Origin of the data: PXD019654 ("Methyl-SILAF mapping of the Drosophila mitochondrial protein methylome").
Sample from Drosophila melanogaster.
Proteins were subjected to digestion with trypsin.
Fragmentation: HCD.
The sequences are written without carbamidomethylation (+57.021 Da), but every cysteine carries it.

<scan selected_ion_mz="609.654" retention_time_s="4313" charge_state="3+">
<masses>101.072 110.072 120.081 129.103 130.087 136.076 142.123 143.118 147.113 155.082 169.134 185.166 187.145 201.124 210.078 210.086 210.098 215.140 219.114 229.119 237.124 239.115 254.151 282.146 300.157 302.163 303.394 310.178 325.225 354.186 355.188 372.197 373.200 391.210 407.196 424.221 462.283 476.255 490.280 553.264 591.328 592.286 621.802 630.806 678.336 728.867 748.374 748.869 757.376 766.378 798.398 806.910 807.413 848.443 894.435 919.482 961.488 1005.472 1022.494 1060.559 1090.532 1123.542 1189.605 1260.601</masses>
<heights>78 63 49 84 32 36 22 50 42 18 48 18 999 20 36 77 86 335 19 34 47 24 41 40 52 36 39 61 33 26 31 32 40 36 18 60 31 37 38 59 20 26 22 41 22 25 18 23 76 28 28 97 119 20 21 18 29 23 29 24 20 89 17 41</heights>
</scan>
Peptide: TLVGPVHTQQNVENYK
Match confidence: confident
Chemical formula: C80H127N23O26 | Matched intensity: 71% | Cleavages seen: 12 of 15 | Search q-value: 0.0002 | From protein: aldehyde dehydrogenase (NAD(+)) (Aldh7A1, Q8SXQ1) | Protein positions: 366-381 | Neutral mass: 1825.940 Da | Order not fixed by the main ion series: T1-L2, P5-V6, N11-V12
Ions assigned: imm Q at 101.072, imm H at 110.072, y1-H2O at 129.103, y1-NH3 at 130.087, imm Y at 136.076, y1 at 147.113, int. GP at 155.082, a2 at 187.145, int. VE-CO at 201.124, b2 at 215.140, int. VE at 229.119, int. HT at 239.115, int. VGP at 254.151, y2 at 310.178, int. GPVH at 391.210, y3-NH3 at 407.196, y3 at 424.221, y4 at 553.264, y10-H2O²⁺ at 621.802, y10²⁺ at 630.806, y12²⁺ at 728.867, y13-NH3²⁺ at 748.869, y13²⁺ at 757.376, y6 at 766.378, y14-NH3²⁺ at 798.398, y14²⁺ at 806.910, y14²⁺ isotope at 807.413, y7 at 894.435, y8-NH3 at 1005.472, y8 at 1022.494, y9 at 1123.542, y10 at 1260.601